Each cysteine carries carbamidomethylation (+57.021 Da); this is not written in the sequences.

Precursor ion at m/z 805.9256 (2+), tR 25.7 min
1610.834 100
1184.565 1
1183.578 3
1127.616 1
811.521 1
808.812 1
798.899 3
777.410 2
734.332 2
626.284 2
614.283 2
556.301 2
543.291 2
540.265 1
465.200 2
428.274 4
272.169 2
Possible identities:
1. GVNASAGGVQINDPRR	0.90
Mods: none
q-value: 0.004
From protein: Starch-binding associating with outer membrane (SAMN05444388_102377, A0A1M5J402)
Residues: 446-461
Organism: Flavobacterium johnsoniae
Observed mass: 1609.837 Da
Termini: one end was not made by the enzyme
Ions assigned: 1610.834 is prec, 428.274 is y_3, 1183.578 is b_13, 556.301 is y_10++, 614.283 is b_8, 777.410 is y_15++, 543.291 is y_4

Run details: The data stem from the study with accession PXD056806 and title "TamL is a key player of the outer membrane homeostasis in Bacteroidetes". In terms of species, the sample is from Flavobacterium johnsoniae. Conditions of this sample: medium: CYE medium. The protease here was trypsin. The measurements were made on timsTOF Pro.